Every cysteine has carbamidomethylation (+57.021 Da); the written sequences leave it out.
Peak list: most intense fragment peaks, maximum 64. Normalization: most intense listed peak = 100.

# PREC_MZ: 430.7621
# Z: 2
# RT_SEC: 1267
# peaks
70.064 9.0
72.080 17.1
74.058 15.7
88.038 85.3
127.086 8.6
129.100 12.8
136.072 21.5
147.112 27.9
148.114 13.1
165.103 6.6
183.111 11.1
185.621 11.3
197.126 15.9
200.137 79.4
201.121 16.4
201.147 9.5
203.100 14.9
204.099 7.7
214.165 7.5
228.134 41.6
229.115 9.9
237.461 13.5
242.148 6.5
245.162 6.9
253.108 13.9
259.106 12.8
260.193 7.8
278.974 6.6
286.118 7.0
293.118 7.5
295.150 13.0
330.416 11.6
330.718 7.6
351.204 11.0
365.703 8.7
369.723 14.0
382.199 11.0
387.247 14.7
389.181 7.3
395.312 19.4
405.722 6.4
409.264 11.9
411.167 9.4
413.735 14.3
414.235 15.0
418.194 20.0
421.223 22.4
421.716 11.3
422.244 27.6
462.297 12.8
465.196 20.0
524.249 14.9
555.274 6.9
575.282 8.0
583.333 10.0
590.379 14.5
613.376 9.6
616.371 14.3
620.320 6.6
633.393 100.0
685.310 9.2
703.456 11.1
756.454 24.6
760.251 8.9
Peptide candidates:
1) NIK(+43.01)TITK: 0.90
Modified residues: carbamylation on K3 | Error: -3.6 ppm | Bond coverage: 4 of 6 | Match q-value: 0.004 | From protein: mitochondrial processing peptidase (L484_021009, W9QID6) | Residues: 260-266 | Precursor neutral mass: 859.510 Da | Residues whose order the peaks leave open: N1-I2, T4-I5
Annotation: [(147.11, "y(1) +K"), (462.30, "y(4) +TIT"), (633.39, "y(5) +K(+43.01)"), (228.13, "b(2) +NI"), (613.38, "b(5) +K(+43.01)TI"), (129.10, "y(1)-H2O"), (616.37, "y(5)-NH3"), (200.14, "a(2)"), (422.24, "prec-NH3++")]

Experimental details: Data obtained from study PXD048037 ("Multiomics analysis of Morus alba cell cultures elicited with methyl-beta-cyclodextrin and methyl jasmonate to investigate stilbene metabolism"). Sample origin: Morus alba. Recorded for this sample: material: suspension culture cells; extract: total protein, phenol extraction, tryptic digest. Proteolytic enzyme: trypsin. Instrument = 6550 iFunnel Q-TOF LC/MS; fragmentation = CID.